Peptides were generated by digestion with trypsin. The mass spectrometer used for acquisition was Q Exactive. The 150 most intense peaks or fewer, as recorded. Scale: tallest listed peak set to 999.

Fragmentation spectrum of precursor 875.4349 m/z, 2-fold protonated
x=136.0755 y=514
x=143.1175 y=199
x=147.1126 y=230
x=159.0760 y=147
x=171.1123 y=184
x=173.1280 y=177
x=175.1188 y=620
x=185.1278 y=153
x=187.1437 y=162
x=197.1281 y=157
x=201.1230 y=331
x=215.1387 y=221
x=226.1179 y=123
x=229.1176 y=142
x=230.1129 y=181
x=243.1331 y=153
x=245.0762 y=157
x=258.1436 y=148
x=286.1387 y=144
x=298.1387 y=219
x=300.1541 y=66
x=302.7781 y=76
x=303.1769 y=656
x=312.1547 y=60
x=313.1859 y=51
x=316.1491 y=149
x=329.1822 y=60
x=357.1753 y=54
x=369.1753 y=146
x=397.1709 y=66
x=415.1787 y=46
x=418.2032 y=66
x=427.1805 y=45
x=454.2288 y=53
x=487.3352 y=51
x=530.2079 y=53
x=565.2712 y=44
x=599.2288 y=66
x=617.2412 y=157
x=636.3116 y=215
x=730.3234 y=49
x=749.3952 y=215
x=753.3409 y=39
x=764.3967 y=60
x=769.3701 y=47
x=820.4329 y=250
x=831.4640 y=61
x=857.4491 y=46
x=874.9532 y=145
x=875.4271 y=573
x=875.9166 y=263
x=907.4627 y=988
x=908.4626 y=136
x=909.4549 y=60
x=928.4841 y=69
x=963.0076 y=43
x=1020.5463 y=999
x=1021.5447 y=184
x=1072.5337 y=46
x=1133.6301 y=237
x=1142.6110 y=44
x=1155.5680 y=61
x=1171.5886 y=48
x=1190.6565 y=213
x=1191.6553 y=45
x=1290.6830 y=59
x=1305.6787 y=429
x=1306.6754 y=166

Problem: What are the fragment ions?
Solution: y9 1020.5463, y8 907.4627, y2 303.1769, y1 175.1188, y12 1305.6787, b2 201.1230, y7 820.4329, y10 1133.6301, b3-H2O 298.1387, y5 636.3116, y6 749.3952, y11 1190.6565, int. GI-CO 143.1175, y9 iso1 1021.5447, int. GI 171.1123, a2 173.1280, y12 iso1 1306.6754, int. DE 245.0762, b6 617.2412, int. AL 185.1278, b3 316.1491, int. SA 159.0760, int. N[Deamidated]GI 286.1387, y8 iso1 908.4626, y3 418.2032, b6-H2O 599.2288, y8²⁺ 454.2288, b7 730.3234, int. EN[Deamidated]GI 415.1787, b4-H2O 427.1805, y11 iso1 1191.6553, y4 565.2712

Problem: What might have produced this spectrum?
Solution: {"LSDEN[Deamidated]GIISALAFDQR": "99%"}